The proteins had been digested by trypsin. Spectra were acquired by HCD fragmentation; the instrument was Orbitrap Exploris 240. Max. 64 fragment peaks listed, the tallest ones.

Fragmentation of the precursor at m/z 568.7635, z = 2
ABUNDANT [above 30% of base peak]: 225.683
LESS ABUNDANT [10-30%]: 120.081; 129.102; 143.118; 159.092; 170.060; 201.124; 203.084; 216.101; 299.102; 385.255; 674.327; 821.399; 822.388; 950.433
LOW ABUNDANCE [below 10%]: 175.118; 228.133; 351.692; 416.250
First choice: WEFC[Propionamide]DIPR
Match confidence: high, 99%
Modified residues: propionamide on C4
Precursor mass error: +0.3 ppm
Matched intensity: 35%
Bond coverage: 5 of 7
Observed mass: 1135.512 Da
Fragment annotation: 120.081 (immonium F), 159.092 (immonium W), 175.118 (y1), 385.255 (y3), 674.327 (y5), 821.399 (y6), 950.433 (y7)